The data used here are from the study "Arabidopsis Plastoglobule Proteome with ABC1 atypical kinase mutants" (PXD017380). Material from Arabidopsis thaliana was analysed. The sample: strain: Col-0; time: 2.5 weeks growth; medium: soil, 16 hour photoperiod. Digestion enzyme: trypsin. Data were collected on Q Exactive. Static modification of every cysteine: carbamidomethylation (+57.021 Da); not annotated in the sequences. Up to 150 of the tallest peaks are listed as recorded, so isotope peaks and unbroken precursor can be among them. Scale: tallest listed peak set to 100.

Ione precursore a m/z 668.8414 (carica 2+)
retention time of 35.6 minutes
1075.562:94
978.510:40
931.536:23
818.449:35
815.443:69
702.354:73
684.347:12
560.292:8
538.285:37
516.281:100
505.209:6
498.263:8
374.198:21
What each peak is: 516.281 is y5; 702.354 is y6; 815.443 is y7; 978.510 is y8; 1075.562 is y9; 538.285 is y9++; 684.347 is y6-H2O; 505.209 is b4-NH3; 560.292 is int. PYLW
Rank 1: FNPYLWPSGQK
Conf.: firm
Mods: none
Molecular formula: C65H89N15O16
Calculated mass: 1335.6612 Da
Intensity explained: 83%
Bonds covered: 5 of 10
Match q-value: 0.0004
Measured neutral mass: 1335.668 Da